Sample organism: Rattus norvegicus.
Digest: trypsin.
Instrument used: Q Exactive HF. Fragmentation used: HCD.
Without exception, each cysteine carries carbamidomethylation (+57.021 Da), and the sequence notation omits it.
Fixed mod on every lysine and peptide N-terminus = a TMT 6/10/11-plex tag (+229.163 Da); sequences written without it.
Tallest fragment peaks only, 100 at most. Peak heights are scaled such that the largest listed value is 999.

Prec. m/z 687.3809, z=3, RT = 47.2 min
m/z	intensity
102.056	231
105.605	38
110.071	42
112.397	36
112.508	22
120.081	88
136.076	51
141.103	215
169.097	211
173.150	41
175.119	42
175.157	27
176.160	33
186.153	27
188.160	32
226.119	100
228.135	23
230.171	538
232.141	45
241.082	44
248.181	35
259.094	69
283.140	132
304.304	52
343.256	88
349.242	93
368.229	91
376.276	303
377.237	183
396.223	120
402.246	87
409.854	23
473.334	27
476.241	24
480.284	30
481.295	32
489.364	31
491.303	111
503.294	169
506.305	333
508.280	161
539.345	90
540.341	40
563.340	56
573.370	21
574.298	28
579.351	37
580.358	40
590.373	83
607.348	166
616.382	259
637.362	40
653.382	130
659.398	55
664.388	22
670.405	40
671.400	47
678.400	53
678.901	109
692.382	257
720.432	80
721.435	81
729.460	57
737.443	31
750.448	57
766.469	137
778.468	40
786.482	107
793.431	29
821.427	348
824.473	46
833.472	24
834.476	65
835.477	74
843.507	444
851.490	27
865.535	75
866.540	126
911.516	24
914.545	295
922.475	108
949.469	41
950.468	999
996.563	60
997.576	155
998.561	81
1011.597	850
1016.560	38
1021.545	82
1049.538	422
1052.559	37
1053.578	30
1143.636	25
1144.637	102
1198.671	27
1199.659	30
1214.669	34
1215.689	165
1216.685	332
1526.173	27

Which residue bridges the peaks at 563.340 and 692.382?
gap=129.042; residue=glutamate (E); residue mass=129.043

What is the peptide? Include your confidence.
LYGEEEVPAGGIITGIGR [0.99]

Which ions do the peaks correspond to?
102.056 is imm(E); 136.076 is imm(Y); 141.103 is int PA-CO; 169.097 is int PA; 175.119 is y1; 226.119 is int PAG; 228.135 is int GGI; 230.171 is intact tag; 232.141 is y2; 241.082 is int EE-H2O; 259.094 is int EE; 283.140 is int PAGG; 343.256 is b1; 396.223 is int PAGGI; 402.246 is y4; 503.294 is y5; 506.305 is y11²⁺; 563.340 is b3; 616.382 is y6; 664.388 is a4; 692.382 is b4; 729.460 is y7; 786.482 is y8; 793.431 is a5; 821.427 is b5; 843.507 is y9; 914.545 is y10; 922.475 is a6; 950.468 is b6; 1011.597 is y11; 1021.545 is a7; 1049.538 is b7
Looks chimeric with: FMVLNYK (2+), giving 376.276 is y1; 508.280 is b2; 607.348 is b3; 653.382 is y3; 720.432 is b4; 766.469 is y4; 834.476 is b5; 865.535 is y5